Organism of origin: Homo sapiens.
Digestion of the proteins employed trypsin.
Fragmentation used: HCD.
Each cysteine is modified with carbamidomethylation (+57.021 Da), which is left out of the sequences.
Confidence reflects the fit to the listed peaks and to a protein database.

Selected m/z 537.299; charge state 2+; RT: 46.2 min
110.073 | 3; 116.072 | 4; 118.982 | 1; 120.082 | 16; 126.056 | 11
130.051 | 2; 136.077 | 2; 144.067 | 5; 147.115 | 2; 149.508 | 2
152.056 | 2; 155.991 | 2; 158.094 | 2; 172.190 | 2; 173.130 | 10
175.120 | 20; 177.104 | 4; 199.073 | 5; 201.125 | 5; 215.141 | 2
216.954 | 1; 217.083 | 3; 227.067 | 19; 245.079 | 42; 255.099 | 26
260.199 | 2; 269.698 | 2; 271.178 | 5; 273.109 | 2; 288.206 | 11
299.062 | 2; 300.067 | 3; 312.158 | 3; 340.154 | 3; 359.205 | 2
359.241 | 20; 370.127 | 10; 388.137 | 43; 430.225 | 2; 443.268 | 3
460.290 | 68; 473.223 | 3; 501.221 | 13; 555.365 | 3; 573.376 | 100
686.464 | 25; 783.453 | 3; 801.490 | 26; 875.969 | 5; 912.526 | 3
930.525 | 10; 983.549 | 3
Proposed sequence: [+42.0106]-TEDIITAIR
Est. probability: 0.99
Other contenders: none found
Mods: acetylation on the N-terminus
Molecular formula: C46H80N12O17
Theoretical neutral mass: 1072.5764 Da
Bonds covered: 8 of 8
Protein: 4-hydroxyphenylpyruvate dioxygenase (HPD, P32754)
Observed mass: 1072.583 Da
Labelled peaks: 175.120 [y1 +R], 288.206 [y2 +I], 359.241 [y3 +A], 460.290 [y4 +T], 573.376 [y5 +I], 686.464 [y6 +I], 801.490 [y7 +D], 930.525 [y8 +E], 144.067 [b1 +[+42.0106]-T], 273.109 [b2 +E], 388.137 [b3 +D], 501.221 [b4 +I], 158.094 [y1-NH3], 271.178 [y2-NH3], 443.268 [y4-NH3], 555.365 [y5-H2O], 912.526 [y8-H2O], 255.099 [b2-H2O], 370.127 [b3-H2O], 116.072 [a1], 215.141 [internal IT], 217.083 [internal ED-CO], 227.067 [internal ED-H2O], 245.079 [internal ED]